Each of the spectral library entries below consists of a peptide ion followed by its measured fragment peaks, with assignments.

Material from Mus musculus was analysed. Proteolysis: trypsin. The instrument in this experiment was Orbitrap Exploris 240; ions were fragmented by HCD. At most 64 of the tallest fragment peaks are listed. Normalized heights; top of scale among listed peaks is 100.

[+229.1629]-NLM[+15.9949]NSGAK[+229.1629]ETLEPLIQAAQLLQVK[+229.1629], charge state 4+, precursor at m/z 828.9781
• m/z = 110.070 | rel = 21
• m/z = 120.079 | rel = 50
• m/z = 136.074 | rel = 42
• m/z = 144.571 | rel = 9
• m/z = 155.079 | rel = 8
• m/z = 159.089 | rel = 18
• m/z = 172.105 | rel = 8
• m/z = 176.157 | rel = 9
• m/z = 183.147 | rel = 12
• m/z = 189.602 | rel = 8
• m/z = 197.125 | rel = 8
• m/z = 200.100 | rel = 20
• m/z = 211.141 | rel = 18
• m/z = 214.152 | rel = 9
• m/z = 228.104 | rel = 54
• m/z = 230.166 | rel = 58 | id = whole tag
• m/z = 242.146 | rel = 14
• m/z = 248.177 | rel = 29
• m/z = 271.135 | rel = 9 | id = int QAA
• m/z = 272.167 | rel = 16
• m/z = 293.696 | rel = 8
• m/z = 376.270 | rel = 100 | id = y1
• m/z = 475.337 | rel = 54 | id = y2
• m/z = 505.311 | rel = 20
• m/z = 572.317 | rel = 13
• m/z = 589.384 | rel = 13
• m/z = 601.854 | rel = 9
• m/z = 603.394 | rel = 59 | id = y3
• m/z = 620.394 | rel = 8
• m/z = 646.355 | rel = 9
• m/z = 687.884 | rel = 15
• m/z = 707.887 | rel = 9
• m/z = 710.374 | rel = 13 | id = b9++
• m/z = 716.475 | rel = 46 | id = y4
• m/z = 737.338 | rel = 9
• m/z = 747.786 | rel = 11
• m/z = 761.397 | rel = 13
• m/z = 801.417 | rel = 11
• m/z = 806.452 | rel = 9
• m/z = 817.441 | rel = 34 | id = b11++
• m/z = 849.961 | rel = 18
• m/z = 850.468 | rel = 32
• m/z = 859.454 | rel = 8
• m/z = 881.959 | rel = 87 | id = b12++
• m/z = 898.486 | rel = 12
• m/z = 912.457 | rel = 11
• m/z = 917.541 | rel = 9
• m/z = 930.490 | rel = 12 | id = b13++
• m/z = 941.534 | rel = 12
• m/z = 955.030 | rel = 23
• m/z = 957.467 | rel = 10
• m/z = 957.611 | rel = 10 | id = y6
• m/z = 958.470 | rel = 14
• m/z = 973.032 | rel = 10
• m/z = 978.518 | rel = 12 | id = b14-NH3++
• m/z = 987.029 | rel = 63 | id = b14++
• m/z = 993.311 | rel = 13
• m/z = 1011.566 | rel = 11
• m/z = 1028.649 | rel = 10 | id = y7
• m/z = 1043.572 | rel = 13 | id = b15++
• m/z = 1125.568 | rel = 12
• m/z = 1370.180 | rel = 11
• m/z = 1479.756 | rel = 8
• m/z = 2662.936 | rel = 8
Match confidence: confident, 99%